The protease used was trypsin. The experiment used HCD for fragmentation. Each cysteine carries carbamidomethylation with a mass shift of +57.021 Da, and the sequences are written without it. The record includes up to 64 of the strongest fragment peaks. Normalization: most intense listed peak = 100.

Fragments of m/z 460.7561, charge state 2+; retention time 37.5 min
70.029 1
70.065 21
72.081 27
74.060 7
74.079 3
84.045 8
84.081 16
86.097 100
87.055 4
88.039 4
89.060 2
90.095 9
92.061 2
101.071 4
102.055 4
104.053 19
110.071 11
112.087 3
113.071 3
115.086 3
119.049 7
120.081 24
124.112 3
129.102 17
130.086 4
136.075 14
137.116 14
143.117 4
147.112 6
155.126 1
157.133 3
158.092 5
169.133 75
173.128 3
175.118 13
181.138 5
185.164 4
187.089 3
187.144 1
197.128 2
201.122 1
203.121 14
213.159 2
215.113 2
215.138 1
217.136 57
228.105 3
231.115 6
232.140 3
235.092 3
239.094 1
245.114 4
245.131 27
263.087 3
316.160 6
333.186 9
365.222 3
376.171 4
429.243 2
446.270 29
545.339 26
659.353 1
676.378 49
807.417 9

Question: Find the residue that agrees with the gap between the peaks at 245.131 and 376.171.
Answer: The gap equals 131.040 and corresponds to methionine (M), which has a residue mass of 131.040.

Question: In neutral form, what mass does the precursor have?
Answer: 919.498 Da, which is the difference m/z − 1.00728 multiplied by 2.

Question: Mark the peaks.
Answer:
ion	m/z
y1 +R	175.118
y2 +G	232.140
y3 +T	333.186
y4 +L	446.270
y5 +V	545.339
y6 +M	676.378
y7 +M	807.417
b2 +LM	245.131
b3 +M	376.171
y1-NH3	158.092
y2-NH3	215.113
y3-NH3	316.160
y4-NH3	429.243
y6-NH3	659.353
a2	217.136
int. VL-CO	185.164
int. LT-CO	187.144
int. LT-H2O	197.128
int. MV-CO	203.121
int. VL	213.159
int. LT	215.138
int. MV	231.115
int. MM-CO	235.092
int. MM	263.087
imm. V	72.081
imm. T	74.060
imm. L/I	86.097
imm. M	104.053
imm. R-NH3	112.087

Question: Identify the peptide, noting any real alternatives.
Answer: LMMVLTGR (prob. 99%)

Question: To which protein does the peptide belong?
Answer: Carbohydrate sulfotransferase 11 (CHST11, Q9NPF2), residues 134 to 141.

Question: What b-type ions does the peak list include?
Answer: b2 and b3.